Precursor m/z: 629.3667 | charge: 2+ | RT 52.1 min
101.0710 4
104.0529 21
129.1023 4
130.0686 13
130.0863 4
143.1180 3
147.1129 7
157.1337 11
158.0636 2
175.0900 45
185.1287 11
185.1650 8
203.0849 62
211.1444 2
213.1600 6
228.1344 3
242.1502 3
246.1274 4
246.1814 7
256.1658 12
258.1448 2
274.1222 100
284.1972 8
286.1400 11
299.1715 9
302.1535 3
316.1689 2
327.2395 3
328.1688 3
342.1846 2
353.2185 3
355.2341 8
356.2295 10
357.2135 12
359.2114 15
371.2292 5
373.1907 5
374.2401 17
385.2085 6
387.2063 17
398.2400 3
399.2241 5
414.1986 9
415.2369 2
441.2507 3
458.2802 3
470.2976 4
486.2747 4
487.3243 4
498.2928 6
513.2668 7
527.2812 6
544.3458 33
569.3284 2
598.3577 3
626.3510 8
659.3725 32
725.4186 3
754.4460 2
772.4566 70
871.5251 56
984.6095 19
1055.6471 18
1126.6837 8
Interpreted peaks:
147.1129,y1 +K
246.1814,y2 +V
374.2401,y3 +Q
487.3243,y4 +I
544.3458,y5 +G
659.3725,y6 +D
772.4566,y7 +L
871.5251,y8 +V
984.6095,y9 +L
1055.6471,y10 +A
1126.6837,y11 +A
203.0849,b2 +MA
274.1222,b3 +A
387.2063,b4 +L
486.2747,b5 +V
129.1023,y1-H2O
130.0863,y1-NH3
356.2295,y3-H2O
357.2135,y3-NH3
470.2976,y4-NH3
754.4460,y7-H2O
175.0900,a2
246.1274,a3
359.2114,a4
458.2802,a5
157.1337,internal-AL-CO
185.1287,internal-AL
185.1650,internal-LV-CO
213.1600,internal-LV
228.1344,internal-QV
242.1502,internal-IQ
256.1658,internal-AAL
284.1972,internal-ALV
286.1400,internal-LDG
299.1715,internal-GIQ
355.2341,internal-AALV
385.2085,internal-VLDG
398.2400,internal-GIQV
399.2241,internal-LDGI
414.1986,internal-DGIQ
101.0710,imm. Q
104.0529,imm. M
Ranking:
1) MAALVLDGIQVK (confidence 99%)
Mods: none; Calculated monoisotopic mass: 1256.7162 Da; Cleavages seen: 11 of 11; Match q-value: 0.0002; Order taken from the database: none

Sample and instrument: The protease here was trypsin. MS/MS fragmentation: HCD.